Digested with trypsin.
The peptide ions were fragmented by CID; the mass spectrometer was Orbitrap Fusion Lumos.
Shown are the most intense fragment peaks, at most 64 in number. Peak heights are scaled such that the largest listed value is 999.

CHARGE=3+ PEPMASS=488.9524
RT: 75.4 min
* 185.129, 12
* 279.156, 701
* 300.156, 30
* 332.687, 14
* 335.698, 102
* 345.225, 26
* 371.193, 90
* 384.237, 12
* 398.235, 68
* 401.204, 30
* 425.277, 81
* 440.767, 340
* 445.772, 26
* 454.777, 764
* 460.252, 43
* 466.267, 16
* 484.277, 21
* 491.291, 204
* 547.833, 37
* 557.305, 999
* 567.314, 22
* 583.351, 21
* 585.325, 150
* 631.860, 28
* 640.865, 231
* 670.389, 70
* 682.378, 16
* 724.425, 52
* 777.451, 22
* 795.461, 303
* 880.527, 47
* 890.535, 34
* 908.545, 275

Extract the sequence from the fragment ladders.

The precursor's neutral mass is 1463.835 Da, given m/z 488.9524 and charge 3+.

For the y series, read from the C-terminus and start from water plus a proton (19.018):
y 345.225: +326.207 = a gap of unknown composition
y 460.252: +115.027 = D
y 557.305: +97.053 = P
y 670.389: +113.084 = L/I
y 880.527: +210.138 = perhaps L/I + P (order unknown)
Difference between MH+ and the last y ion: 584.32 = a gap of unknown composition

Here is the b series, read from the N-terminus and starting from a proton (1.007):
b2 185.129: +184.122 = perhaps A + L/I (order unknown)
b3 300.156: +115.027 = D
b4 371.193: +71.037 = A
b5 484.277: +113.084 = L/I
b6 585.325: +101.048 = T
b7 682.378: +97.053 = P
b8 795.461: +113.083 = L/I
b9 908.545: +113.084 = L/I

So far the sequence reads {184.122}DALTPLLPD{326.207}, with masses in place of the unread parts. Each L may be isoleucine.

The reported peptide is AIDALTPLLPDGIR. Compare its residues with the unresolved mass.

184.122 Da is AI, whose residues add up to 184.121.
326.207 Da is GIR, whose residues add up to 326.207.
Total: 1463.835 Da calculated, 1463.835 Da from the precursor.

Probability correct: 99%
Fragment ions: 185.13 (b2); 279.16 (y5^2+); 300.16 (b3); 335.70 (y6^2+); 345.23 (y3); 371.19 (b4); 401.20 (int(DALT)); 425.28 (int(LTPL)); 440.77 (y8^2+); 460.25 (y4); 466.27 (b5-H2O); 484.28 (b5); 491.29 (y9^2+); 547.83 (y10^2+); 557.31 (y5); 567.31 (b6-H2O); 583.35 (y11^2+); 585.33 (b6); 631.86 (y12-H2O^2+); 640.87 (y12^2+); 670.39 (y6); 682.38 (b7); 777.45 (b8-H2O); 795.46 (b8); 880.53 (y8); 890.54 (b9-H2O); 908.55 (b9)